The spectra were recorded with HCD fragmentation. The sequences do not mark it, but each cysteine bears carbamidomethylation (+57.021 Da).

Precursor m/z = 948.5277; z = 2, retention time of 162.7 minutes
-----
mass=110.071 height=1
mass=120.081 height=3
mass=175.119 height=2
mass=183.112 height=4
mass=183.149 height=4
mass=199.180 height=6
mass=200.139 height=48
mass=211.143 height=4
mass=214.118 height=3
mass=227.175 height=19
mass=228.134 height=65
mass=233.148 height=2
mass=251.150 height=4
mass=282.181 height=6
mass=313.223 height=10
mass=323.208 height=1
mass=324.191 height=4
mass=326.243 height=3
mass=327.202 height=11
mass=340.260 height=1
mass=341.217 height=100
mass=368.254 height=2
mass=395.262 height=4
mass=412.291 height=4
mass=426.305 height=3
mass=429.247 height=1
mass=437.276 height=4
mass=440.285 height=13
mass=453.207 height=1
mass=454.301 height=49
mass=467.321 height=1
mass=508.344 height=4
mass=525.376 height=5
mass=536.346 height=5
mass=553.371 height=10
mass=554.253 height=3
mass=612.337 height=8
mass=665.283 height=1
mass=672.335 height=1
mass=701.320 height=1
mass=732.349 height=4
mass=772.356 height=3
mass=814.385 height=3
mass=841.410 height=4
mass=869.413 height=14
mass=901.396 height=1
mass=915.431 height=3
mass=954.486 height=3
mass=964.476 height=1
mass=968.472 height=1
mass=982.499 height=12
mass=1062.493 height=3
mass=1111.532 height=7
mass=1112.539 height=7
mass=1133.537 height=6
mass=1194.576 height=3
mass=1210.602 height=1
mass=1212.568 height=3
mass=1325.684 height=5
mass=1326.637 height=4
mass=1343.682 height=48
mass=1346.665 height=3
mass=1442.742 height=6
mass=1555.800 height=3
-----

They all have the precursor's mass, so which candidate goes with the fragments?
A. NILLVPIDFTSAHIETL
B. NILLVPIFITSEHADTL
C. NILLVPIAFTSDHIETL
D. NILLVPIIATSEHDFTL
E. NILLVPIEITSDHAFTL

C, i.e. NILLVPIAFTSDHIETL. Series b and y, matched ions: 10 for A, 10 for B, 13 for C, 9 for D and 9 for E.

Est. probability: 99%
Explained peaks:
| m/z | ion |
|---|---|
| 110.07 | imm H |
| 120.08 | imm F |
| 183.15 | PI-CO internal |
| 199.18 | IL-CO internal |
| 200.14 | a2 |
| 211.14 | PI internal |
| 227.18 | IL internal |
| 228.13 | b2 |
| 233.15 | y2 |
| 251.15 | HI internal |
| 282.18 | PIA internal |
| 313.22 | a3 |
| 323.21 | b3-H2O |
| 324.19 | b3-NH3 |
| 326.24 | LLV internal |
| 340.26 | ILL internal |
| 341.22 | b3 |
| 426.31 | a4 |
| 429.25 | PIAF internal |
| 437.28 | b4-NH3 |
| 453.21 | SDHI internal |
| 454.30 | b4 |
| 525.38 | a5 |
| 536.35 | b5-NH3 |
| 553.37 | b5 |
| 612.34 | y5 |
| 672.34 | y12++ |
| 814.39 | y7 |
| 915.43 | y8 |
| 1062.49 | y9 |
| 1133.54 | y10 |
| 1325.68 | y12-H2O |
| 1343.68 | y12 |
| 1442.74 | y13 |
| 1555.80 | y14 |